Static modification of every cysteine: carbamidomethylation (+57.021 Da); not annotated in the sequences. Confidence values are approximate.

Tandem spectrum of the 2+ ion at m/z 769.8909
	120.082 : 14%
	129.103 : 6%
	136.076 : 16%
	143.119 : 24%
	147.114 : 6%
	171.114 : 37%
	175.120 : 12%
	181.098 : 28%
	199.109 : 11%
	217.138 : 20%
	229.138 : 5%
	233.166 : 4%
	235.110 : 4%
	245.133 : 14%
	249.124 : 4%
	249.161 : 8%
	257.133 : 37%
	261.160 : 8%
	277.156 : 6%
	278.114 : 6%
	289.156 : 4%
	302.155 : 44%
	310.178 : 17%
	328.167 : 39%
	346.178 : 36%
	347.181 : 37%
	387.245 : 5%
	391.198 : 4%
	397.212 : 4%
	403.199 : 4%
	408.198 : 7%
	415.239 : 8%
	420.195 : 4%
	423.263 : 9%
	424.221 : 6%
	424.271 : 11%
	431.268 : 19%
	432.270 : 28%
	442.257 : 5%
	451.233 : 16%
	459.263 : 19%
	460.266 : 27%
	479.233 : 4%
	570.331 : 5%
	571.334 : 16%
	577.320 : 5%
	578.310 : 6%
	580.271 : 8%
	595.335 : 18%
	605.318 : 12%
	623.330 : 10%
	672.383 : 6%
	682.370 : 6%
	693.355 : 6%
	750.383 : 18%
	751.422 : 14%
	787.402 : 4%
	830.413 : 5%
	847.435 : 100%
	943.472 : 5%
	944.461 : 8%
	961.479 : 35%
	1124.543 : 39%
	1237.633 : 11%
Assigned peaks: 175.120 = y1 +R | 451.233 = y3 +FE | 580.271 = y4 +E | 693.355 = y5 +L | 750.383 = y6 +G | 847.435 = y7 +P | 424.221 = y7^2+ | 961.479 = y8 +N | 1124.543 = y9 +Y | 1237.633 = y10 +L | 171.114 = b2 +AV | 302.155 = b3 +M | 415.239 = b4 +L | 830.413 = y7-17 | 943.472 = y8-18 | 944.461 = y8-17 | 143.119 = a2 | 387.245 = a4 | 217.138 = internal ML-28 | 245.133 = internal ML | 249.161 = internal LY-28 | 277.156 = internal LY | 278.114 = internal YN | 391.198 = internal LYN | 397.212 = internal PGLE | 408.198 = internal MLY | 120.082 = imm(F) | 136.076 = imm(Y)
Top candidate: AVMLYNPGLEFER
Certainty: 99%
Modified residues: none
Formula: C70H107N17O20S
Mass error: +4.8 ppm
Intensity explained: 50%
Protein: Kinesin-like protein KIF16B (KIF16B, Q96L93)
Species: Homo sapiens
Observed mass: 1537.767 Da

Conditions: The sample was sourced from Homo sapiens. Fragmented by HCD.